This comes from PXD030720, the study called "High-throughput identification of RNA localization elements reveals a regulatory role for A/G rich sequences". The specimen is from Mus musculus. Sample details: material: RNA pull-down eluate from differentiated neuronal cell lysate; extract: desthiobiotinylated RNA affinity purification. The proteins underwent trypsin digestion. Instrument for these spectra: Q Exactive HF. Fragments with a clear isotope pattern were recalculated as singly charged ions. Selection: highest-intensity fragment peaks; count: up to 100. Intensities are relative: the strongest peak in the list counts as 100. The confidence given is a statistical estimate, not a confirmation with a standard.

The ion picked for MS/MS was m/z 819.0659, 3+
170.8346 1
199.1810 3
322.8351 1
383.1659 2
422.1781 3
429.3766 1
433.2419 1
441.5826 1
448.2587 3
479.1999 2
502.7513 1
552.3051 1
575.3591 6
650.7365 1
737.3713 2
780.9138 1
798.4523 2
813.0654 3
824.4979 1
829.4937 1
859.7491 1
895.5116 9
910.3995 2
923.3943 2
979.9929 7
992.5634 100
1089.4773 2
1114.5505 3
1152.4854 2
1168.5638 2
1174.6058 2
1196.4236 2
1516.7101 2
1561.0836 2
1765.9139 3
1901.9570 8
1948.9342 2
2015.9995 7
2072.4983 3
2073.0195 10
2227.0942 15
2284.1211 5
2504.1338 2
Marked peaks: y9 = 798.45 | y10 = 895.51 | y10^2 = 448.26 | y11 = 992.56 | y23 = 1901.96 | y24^2 = 979.99 | y25 = 2016.00 | y26 = 2073.02 | y28 = 2227.09 | y29 = 2284.12 | b6 = 383.17 | y12-NH3^2 = 552.31 | b7-H2O = 422.18 | b8-H2O = 479.20 | prec-H2O^3 = 813.07
First choice: GGGGPGGGGPGGGGASGGPSQPPGGGGPGIRK
How sure: good
Lower-ranked matches: -
PTMs: none; Chemical formula: C100H159N37O36; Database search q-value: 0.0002; Protein match: Far upstream element-binding protein 2 (Khsrp, Q3U0V1); Protein positions: 41-72; Observed mass: 2454.176 Da